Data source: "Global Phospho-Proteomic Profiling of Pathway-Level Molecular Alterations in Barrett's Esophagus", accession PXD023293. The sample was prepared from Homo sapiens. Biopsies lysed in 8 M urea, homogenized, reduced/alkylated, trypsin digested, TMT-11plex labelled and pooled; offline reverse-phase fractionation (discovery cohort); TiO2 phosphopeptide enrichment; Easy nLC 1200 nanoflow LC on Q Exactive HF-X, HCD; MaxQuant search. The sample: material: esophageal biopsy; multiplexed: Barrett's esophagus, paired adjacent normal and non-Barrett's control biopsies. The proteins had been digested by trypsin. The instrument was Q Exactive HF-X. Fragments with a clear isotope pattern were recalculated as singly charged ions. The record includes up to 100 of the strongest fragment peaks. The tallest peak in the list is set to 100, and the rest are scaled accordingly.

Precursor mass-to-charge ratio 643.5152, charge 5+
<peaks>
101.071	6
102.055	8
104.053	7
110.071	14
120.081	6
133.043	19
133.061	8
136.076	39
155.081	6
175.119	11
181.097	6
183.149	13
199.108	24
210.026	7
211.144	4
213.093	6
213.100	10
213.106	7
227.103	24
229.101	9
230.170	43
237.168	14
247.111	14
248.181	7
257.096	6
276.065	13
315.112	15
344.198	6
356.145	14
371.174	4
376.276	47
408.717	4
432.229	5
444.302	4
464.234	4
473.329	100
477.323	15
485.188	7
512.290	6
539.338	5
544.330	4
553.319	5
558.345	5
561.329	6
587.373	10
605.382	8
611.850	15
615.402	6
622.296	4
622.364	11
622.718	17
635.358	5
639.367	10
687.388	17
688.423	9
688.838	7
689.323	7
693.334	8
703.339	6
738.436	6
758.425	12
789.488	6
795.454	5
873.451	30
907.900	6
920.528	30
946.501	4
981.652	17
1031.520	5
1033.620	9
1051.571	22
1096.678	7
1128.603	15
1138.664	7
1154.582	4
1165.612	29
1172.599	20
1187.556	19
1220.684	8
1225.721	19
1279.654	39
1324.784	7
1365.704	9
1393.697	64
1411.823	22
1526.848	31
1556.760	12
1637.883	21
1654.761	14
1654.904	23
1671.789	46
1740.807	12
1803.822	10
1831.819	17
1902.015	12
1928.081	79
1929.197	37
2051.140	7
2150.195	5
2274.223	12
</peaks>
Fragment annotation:
376.276,y1+
473.329,y2+
237.168,y2++
587.373,y3+
688.423,y4+
946.501,y6+
1172.599,y8+
432.229,b2+
789.488,b3+
920.528,b4+
1051.571,b5+
1165.612,b6+
1279.654,b7+
1393.697,b8+
1556.760,b9+
1671.789,b10+
1831.819,b11+
1154.582,y8-H2O+
1365.704,y10-NH3+
1803.822,y13-NH3+
688.838,b8-NH3++
1654.761,b10-NH3+
907.900,b11-NH3++
356.145,internal PEE
371.174,internal C[Carbamidomethyl]PL
485.188,internal PEEE
102.055,immonium E
104.053,immonium M
133.043,immonium C(cam)
136.076,immonium Y
230.170,intact tag
Peptide matches: {"[TMT6plex]-SDK[TMT6plex]MMNNNYDC[Carbamidomethyl]PLPEEETNPK[TMT6plex]": "very strong"}
Elemental formula: C127[13C]12H220N31[15N]3O46S3
Monoisotopic mass: 3212.5397 Da
Backbone bonds with an ion: 16 of 20
Protein: Plakophilin-1 (PKP1, Q13835)
Residues: 518-538
Neutral mass: 3212.540 Da
Order not shown by the fragments: S1-D2, P12-L13, P14-E15